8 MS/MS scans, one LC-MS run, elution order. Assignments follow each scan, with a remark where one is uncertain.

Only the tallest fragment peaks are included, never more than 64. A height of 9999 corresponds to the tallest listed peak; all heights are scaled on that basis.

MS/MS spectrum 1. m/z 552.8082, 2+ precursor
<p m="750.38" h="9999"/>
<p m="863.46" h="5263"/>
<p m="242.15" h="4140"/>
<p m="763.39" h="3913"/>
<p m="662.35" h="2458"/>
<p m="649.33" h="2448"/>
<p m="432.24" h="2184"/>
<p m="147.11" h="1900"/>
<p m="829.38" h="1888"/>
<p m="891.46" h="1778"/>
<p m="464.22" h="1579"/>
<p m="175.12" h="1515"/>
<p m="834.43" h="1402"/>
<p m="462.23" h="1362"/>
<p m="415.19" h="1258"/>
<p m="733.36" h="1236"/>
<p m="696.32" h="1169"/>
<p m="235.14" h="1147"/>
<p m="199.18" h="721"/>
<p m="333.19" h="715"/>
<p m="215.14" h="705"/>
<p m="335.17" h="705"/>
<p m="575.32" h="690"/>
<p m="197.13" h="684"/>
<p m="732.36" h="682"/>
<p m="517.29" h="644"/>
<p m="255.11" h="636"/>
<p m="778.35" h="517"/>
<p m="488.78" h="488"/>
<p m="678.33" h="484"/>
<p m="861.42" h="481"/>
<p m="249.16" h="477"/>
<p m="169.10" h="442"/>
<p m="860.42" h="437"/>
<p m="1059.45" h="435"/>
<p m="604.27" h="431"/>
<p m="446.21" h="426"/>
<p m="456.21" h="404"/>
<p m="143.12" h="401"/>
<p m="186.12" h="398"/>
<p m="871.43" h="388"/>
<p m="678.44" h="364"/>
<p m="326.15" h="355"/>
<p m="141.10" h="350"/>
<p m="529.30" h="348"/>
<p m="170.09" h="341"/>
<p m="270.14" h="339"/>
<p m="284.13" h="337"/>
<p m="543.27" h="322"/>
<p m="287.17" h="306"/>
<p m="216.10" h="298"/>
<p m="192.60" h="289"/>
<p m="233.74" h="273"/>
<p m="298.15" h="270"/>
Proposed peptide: AGLITK[+57.0215]EGMK
Certainty: 0.75
Close rivals: none
Ion assignments: 147.11 is y1, 335.17 is y3, 464.22 is y4, 649.33 is y5, 750.38 is y6, 863.46 is y7, 432.24 is y7 2+, 488.78 is y8 2+, 517.29 is y9 2+, 242.15 is b3, 446.21 is y4-H2O, 733.36 is y6-NH3, 197.13 is internal IT-H2O, 215.14 is internal IT, 287.17 is internal TK[+57.0215], 529.30 is internal ITK[+57.0215]E

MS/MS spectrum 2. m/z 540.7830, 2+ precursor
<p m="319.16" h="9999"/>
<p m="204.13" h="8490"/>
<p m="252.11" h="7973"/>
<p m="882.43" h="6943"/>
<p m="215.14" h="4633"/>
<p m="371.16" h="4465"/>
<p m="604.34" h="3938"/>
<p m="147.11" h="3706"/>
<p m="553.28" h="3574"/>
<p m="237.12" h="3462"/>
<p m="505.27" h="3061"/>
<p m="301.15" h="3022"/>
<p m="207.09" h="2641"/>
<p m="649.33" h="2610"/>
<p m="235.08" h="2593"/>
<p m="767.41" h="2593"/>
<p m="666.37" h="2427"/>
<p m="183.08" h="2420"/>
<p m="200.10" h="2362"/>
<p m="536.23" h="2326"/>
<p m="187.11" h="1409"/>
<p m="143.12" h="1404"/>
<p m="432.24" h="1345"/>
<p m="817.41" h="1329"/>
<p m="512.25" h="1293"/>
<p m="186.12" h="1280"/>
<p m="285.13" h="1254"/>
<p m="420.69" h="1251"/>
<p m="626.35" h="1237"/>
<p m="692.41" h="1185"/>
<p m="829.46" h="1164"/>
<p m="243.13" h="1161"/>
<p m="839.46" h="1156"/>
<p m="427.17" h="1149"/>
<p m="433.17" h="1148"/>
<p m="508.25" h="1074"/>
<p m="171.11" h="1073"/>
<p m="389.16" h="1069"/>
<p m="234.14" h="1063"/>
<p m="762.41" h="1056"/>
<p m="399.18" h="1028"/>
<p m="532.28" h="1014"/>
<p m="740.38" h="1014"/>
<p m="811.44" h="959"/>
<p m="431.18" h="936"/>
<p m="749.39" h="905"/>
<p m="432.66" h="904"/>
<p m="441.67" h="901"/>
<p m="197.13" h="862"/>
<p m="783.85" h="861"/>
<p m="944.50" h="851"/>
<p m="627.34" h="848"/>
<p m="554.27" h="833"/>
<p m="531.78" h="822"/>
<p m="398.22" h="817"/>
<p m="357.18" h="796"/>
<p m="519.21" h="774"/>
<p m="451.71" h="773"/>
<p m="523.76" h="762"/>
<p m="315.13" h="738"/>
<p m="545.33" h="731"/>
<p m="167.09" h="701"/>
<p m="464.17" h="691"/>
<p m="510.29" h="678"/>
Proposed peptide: HNHFLLN[+0.9840]GK
Certainty: 0.99
Close rivals: none
Precursor error: +0.2 ppm
Matched intensity: 47%
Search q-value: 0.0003
Source protein: Small ribosomal subunit protein uS4A (rpsD1, Q6MJ35)
Position in protein: 122-130
Protein's organism: Bdellovibrio bacteriovorus
Ion assignments: 147.11 is y1, 204.13 is y2, 319.16 is y3, 432.24 is y4, 545.33 is y5, 692.41 is y6, 829.46 is y7, 252.11 is b2, 389.16 is b3, 536.23 is b4, 649.33 is b5, 762.41 is b6, 186.12 is y2-H2O, 187.11 is y2-NH3, 301.15 is y3-H2O, 235.08 is b2-NH3, 371.16 is b3-H2O, 519.21 is b4-NH3, 531.78 is p-H2O 2+, 285.13 is internal HF, 398.22 is internal HFL, 399.18 is internal NHF, 532.28 is p-H2O 2+ M+1

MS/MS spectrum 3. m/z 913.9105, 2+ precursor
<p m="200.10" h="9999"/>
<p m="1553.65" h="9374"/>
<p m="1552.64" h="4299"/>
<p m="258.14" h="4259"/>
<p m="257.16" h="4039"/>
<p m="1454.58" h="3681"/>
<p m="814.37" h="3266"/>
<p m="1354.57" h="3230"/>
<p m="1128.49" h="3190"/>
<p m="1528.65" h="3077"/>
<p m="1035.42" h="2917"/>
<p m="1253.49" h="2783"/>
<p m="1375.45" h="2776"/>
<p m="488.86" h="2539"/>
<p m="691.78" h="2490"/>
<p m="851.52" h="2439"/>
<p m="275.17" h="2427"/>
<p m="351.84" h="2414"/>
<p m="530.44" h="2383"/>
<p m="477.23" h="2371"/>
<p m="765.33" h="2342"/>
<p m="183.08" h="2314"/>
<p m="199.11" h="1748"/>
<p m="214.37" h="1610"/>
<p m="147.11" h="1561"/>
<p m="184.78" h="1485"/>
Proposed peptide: AQVGNDDSPEFAEAVQK and a sodium ion in place of a proton (+21.982 Da), position not fixed by the fragments
Certainty: 0.40
Close rivals: none
Ion assignments: 147.11 is y1, 275.17 is y2, 1528.65 is y14, 814.37 is y15 2+, 200.10 is b2, 1253.49 is b12, 1552.64 is b15, 257.16 is y2-H2O, 258.14 is y2-NH3, 1454.58 is y13-NH3, 183.08 is b2-NH3

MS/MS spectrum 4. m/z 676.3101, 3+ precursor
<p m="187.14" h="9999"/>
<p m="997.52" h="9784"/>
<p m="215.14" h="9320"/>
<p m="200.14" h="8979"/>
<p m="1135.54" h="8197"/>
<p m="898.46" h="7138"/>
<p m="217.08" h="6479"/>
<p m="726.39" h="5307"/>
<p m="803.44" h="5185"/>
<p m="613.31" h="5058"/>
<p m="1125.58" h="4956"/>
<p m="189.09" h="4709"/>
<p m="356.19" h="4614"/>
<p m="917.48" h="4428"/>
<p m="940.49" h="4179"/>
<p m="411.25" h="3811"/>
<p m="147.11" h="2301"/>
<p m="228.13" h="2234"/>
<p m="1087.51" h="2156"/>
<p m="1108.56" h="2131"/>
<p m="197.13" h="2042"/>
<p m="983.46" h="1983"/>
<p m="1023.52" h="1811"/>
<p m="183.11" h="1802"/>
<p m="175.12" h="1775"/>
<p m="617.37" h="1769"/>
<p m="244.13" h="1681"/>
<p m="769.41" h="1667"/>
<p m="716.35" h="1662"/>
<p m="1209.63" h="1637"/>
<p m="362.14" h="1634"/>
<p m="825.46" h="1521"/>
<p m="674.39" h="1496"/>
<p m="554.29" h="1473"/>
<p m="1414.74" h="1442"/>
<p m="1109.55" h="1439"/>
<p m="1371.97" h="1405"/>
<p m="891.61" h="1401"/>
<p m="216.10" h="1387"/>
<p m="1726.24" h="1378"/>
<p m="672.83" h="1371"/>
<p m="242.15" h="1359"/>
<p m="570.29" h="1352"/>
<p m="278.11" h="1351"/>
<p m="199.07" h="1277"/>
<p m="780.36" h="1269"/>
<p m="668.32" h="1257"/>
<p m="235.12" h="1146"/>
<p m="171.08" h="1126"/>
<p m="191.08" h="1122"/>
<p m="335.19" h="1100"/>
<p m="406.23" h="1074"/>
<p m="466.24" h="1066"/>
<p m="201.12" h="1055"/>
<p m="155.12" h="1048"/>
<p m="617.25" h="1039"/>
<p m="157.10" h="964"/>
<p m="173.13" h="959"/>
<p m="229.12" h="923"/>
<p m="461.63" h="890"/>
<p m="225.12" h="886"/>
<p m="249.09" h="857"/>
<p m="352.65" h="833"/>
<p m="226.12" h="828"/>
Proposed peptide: SEYNTSASVM[+15.9949]DVLSDHVR at M+1
Certainty: 0.95
Close rivals: none
Matched intensity: 26%
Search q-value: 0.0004
Source protein: Transcription factor CBF/NF-Y/archaeal histone domain-containing protein (B9G79_04140, A0A1Z3N5Q0)
Position in protein: 123-140
Protein's organism: Bdellovibrio bacteriovorus
Ion assignments: 175.12 is y1, 411.25 is y3, 613.31 is y5, 726.39 is y6, 825.46 is y7, 940.49 is y8, 1087.51 is y9, 672.83 is y12 2+, 716.35 is y13 2+, 217.08 is b2, 1023.52 is y9-CH4SO, 1209.63 is y11-CH4SO, 199.07 is b2-H2O, 362.14 is b3-H2O, 189.09 is a2

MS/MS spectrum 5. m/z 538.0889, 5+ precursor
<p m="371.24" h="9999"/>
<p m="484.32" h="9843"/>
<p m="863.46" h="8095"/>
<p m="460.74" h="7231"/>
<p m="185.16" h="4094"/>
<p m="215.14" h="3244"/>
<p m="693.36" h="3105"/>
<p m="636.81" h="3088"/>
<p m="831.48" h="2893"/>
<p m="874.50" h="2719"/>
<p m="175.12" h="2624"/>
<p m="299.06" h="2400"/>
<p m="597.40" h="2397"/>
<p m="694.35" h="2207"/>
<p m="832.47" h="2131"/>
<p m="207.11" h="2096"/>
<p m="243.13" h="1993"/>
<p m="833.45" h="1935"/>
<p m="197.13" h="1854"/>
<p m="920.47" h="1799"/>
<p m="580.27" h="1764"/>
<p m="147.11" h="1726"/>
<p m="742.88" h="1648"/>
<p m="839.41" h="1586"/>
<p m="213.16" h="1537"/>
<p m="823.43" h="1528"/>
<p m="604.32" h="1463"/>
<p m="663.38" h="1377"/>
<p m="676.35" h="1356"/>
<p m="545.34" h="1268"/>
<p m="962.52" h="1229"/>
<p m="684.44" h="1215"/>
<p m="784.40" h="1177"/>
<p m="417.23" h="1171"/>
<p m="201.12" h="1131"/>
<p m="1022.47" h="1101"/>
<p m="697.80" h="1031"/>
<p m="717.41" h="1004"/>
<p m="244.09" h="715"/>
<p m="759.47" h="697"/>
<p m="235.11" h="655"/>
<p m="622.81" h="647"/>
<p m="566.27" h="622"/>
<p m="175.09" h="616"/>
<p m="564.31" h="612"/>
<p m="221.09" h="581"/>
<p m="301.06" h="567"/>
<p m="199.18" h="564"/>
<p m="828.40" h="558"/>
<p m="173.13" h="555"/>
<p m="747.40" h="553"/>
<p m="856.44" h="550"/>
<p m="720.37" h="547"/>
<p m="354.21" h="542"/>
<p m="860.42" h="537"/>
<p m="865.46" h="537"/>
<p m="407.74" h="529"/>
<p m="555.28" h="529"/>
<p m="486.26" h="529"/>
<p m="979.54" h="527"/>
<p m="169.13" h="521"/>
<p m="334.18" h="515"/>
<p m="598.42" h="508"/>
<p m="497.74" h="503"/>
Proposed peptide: YGLIHEDGHHLLVTSGTGNSILPVR at M+1
Certainty: 0.98
Close rivals: none
Matched intensity: 37%
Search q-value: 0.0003
Source protein: Phosphoesterase (Bd3503, Q6MHN7)
Position in protein: 236-260
Protein's organism: Bdellovibrio bacteriovorus
Ion assignments: 175.12 is y1, 371.24 is y3, 484.32 is y4, 597.40 is y5, 684.44 is y6, 832.47 is y16 2+, 221.09 is b2, 334.18 is b3, 828.40 is b7, 1022.47 is b9, 580.27 is b10 2+, 636.81 is b11 2+, 693.36 is b12 2+, 742.88 is b13 2+, 354.21 is y3-NH3, 784.40 is b14-H2O 2+, 856.44 is b16-H2O 2+

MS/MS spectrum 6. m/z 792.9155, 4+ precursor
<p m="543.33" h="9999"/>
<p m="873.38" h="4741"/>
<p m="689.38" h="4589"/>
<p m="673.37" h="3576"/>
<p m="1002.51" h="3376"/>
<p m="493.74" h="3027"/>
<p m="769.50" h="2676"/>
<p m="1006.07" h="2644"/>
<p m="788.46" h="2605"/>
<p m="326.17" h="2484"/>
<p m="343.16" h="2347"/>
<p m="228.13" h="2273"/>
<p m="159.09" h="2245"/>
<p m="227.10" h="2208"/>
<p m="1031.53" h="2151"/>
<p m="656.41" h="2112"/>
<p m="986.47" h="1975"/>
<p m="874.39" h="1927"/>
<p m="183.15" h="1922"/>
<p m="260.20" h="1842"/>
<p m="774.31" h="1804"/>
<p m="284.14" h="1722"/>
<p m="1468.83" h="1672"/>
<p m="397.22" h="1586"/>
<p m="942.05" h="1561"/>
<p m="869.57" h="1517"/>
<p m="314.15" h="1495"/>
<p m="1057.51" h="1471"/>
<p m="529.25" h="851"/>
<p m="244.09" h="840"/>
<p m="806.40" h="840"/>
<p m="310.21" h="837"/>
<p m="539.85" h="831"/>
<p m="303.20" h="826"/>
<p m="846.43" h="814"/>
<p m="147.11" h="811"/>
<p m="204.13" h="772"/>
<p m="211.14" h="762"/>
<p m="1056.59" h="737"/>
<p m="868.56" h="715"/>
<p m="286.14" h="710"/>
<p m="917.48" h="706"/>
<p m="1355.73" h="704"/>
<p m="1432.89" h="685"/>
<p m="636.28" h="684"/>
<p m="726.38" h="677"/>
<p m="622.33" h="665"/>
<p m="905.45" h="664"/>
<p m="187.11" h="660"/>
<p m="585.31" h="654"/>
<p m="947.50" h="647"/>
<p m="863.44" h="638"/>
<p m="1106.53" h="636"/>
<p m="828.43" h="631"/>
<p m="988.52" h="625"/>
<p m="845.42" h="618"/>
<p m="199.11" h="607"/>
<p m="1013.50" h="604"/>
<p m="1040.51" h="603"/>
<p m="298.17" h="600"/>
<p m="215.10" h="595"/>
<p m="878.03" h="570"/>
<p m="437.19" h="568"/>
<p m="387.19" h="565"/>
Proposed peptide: MSLPEVIAAYTVGGAHALNLQNEVGSLEVGK at M+1
Certainty: 0.55
Close rivals: none
Ion assignments: 147.11 is y1, 204.13 is y2, 303.20 is y3, 689.38 is y7, 788.46 is y8, 917.48 is y9, 1031.53 is y10, 187.11 is y2-NH3, 314.15 is b3-H2O

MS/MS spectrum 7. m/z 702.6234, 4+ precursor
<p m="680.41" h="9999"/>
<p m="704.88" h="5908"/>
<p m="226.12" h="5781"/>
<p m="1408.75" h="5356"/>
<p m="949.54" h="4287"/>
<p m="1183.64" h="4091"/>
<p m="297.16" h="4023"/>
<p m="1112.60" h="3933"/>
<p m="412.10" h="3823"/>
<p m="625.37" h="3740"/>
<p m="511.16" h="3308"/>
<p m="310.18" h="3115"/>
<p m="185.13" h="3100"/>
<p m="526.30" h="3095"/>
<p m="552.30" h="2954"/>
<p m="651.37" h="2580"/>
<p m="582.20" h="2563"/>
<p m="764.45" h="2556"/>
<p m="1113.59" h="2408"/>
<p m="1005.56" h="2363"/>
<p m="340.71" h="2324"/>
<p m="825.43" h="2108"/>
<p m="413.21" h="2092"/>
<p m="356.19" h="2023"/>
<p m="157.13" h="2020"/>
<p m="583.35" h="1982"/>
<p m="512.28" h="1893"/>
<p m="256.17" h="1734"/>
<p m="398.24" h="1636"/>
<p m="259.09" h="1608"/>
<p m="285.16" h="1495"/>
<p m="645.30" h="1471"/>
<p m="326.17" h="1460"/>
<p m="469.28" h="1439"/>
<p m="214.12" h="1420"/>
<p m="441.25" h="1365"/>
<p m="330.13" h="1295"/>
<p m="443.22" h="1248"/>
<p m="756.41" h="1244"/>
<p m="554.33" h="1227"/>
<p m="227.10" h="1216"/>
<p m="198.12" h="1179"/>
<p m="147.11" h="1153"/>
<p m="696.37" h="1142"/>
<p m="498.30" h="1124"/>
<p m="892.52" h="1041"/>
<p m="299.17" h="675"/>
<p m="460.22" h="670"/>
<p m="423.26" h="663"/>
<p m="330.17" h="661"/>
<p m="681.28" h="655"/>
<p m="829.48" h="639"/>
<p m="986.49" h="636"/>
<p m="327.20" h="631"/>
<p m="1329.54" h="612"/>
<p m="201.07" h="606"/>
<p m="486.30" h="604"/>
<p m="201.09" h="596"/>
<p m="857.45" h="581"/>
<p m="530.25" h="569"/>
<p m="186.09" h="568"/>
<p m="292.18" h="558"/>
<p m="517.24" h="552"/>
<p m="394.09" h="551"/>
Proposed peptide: IAAAAAGVMSLEEALPQAYGQLVEIYK at M+1
Certainty: 0.99
Close rivals: none
Matched intensity: 65%
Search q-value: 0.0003
Source protein: Pyruvate, phosphate dikinase (ppdK, Q6MNT6)
Position in protein: 313-339
Protein's organism: Bdellovibrio bacteriovorus
Ion assignments: 147.11 is y1, 310.18 is y2, 423.26 is y3, 552.30 is y4, 651.37 is y5, 764.45 is y6, 892.52 is y7, 949.54 is y8, 1112.60 is y9, 1183.64 is y10, 1408.75 is y12, 704.88 is y12 2+, 185.13 is b2, 256.17 is b3, 327.20 is b4, 398.24 is b5, 469.28 is b6, 526.30 is b7, 625.37 is b8, 756.41 is b9, 696.37 is y12-NH3 2+, 825.43 is b10-H2O, 157.13 is a2, 498.30 is a7, 186.09 is internal GQ, 198.12 is internal PQ-CO, 201.09 is internal EA, 214.12 is internal AAA, 226.12 is internal PQ, 259.09 is internal EE, 285.16 is internal AAAA, 297.16 is internal PQA, 299.17 is internal GQL, 330.13 is internal EEA, 330.17 is internal SLE, 443.22 is internal LEEA, 460.22 is internal PQAY, 517.24 is internal PQAYG, 645.30 is internal PQAYGQ

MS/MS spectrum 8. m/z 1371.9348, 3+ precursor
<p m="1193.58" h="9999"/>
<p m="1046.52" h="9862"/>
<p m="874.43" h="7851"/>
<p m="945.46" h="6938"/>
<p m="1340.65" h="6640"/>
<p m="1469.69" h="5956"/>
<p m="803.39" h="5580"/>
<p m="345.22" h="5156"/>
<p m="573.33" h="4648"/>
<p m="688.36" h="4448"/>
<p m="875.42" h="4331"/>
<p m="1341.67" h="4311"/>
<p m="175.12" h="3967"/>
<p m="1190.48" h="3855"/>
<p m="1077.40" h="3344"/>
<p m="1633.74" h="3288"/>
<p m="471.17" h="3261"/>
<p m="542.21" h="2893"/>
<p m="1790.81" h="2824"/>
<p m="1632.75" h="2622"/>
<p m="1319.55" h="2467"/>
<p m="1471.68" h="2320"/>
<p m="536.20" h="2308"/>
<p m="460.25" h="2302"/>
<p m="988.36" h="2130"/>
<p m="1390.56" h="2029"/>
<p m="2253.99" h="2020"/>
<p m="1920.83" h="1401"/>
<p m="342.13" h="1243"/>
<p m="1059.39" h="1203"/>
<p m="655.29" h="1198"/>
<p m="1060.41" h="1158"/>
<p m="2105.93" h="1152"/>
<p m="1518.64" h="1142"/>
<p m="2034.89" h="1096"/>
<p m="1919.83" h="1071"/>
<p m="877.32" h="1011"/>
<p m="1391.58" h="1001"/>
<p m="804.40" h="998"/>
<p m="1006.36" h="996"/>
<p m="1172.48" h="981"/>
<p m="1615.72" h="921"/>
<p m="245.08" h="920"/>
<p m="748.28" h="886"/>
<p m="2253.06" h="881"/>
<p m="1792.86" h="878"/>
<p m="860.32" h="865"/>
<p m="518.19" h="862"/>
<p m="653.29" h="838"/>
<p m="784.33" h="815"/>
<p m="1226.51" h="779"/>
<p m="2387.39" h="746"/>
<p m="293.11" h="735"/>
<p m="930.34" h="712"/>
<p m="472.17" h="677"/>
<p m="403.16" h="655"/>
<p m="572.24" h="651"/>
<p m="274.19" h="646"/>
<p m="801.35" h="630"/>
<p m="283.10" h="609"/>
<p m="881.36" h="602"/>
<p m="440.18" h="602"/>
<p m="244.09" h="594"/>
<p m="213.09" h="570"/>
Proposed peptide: EGSFDPDEEAIEAGANEVFADEGTYEFFTAADDLDAVR at M+1
Certainty: 0.95
Close rivals: none
Matched intensity: 83%
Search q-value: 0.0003
Source protein: Probable transcriptional regulatory protein Bd1964 (Bd1964, P62033)
Position in protein: 142-179
Protein's organism: Bdellovibrio bacteriovorus
Ion assignments: 175.12 is y1, 274.19 is y2, 345.22 is y3, 460.25 is y4, 573.33 is y5, 688.36 is y6, 803.39 is y7, 874.43 is y8, 945.46 is y9, 1046.52 is y10, 1193.58 is y11, 1340.65 is y12, 1469.69 is y13, 1632.75 is y14, 1790.81 is y16, 1919.83 is y17, 2034.89 is y18, 2105.93 is y19, 536.20 is b5, 748.28 is b7, 877.32 is b8, 1006.36 is b9, 1077.40 is b10, 1190.48 is b11, 1319.55 is b12, 1390.56 is b13, 1518.64 is b15, 1615.72 is y14-NH3, 403.16 is b4-H2O, 518.19 is b5-H2O, 988.36 is b9-H2O, 1059.39 is b10-H2O, 1172.48 is b11-H2O, 213.09 is internal DP, 244.09 is internal NE, 245.08 is internal DE, 293.11 is internal YE, 342.13 is internal PDE, 440.18 is internal YEF, 471.17 is internal PDEE, 542.21 is internal PDEEA, 655.29 is internal PDEEAI, 1633.74 is y14 M+1, 1920.83 is y17 M+1

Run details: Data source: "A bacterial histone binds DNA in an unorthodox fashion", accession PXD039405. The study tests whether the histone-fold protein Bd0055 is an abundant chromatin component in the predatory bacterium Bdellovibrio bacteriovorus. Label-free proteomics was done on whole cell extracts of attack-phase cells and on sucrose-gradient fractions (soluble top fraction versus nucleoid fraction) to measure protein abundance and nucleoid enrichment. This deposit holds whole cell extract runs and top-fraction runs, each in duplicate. Conditions of this sample: organism: Bdellovibrio bacteriovorus; material: cells; extract: whole cell extract; method: Q Exactive, HCD, 120 min gradient. Protein cleavage by trypsin. Peptides were fragmented with HCD.